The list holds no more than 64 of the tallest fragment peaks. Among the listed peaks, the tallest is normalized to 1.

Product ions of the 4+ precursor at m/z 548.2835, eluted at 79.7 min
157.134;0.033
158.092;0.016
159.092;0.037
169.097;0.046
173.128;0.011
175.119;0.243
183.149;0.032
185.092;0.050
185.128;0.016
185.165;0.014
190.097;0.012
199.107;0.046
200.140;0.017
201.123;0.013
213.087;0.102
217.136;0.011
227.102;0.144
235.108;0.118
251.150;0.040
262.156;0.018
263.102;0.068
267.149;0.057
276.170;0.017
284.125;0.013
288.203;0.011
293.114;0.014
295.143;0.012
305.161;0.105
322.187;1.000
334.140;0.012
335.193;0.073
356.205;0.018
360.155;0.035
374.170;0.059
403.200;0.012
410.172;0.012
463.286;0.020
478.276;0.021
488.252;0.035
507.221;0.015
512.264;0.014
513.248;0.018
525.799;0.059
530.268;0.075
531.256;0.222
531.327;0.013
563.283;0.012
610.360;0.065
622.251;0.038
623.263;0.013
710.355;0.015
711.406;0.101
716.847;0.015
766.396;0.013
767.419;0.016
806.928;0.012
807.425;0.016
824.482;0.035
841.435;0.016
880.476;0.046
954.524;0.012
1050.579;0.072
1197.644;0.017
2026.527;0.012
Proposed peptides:
1. APDFFDTAKFPEITFKSTK - 99%
Mods: none
Error: +0.2 ppm
Intensity explained: 18%
Species: Myxococcus xanthus
Neutral mass: 2189.105 Da
Order taken from the database: A1-P2, D6-K9, P11-E12, S17-K19
Peak identities:
711.406	y(6)
335.193	y(3)
1050.579	y(9)
610.360	y(5)
525.799	y(9)²⁺
880.476	y(15)²⁺
169.097	b(2)
159.092	y(3)-H2O²⁺
824.482	y(7)
463.286	y(4)
356.205	y(6)²⁺
1197.644	y(10)
807.425	y(14)²⁺ isotope
284.125	b(3)
806.928	y(14)²⁺

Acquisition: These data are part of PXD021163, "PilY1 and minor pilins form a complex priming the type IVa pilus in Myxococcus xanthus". Taxon: Myxococcus xanthus DK 1622. Conditions of this sample: strain: DK1622 derivative. Cleaved with trypsin. Spectrometer: Q Exactive.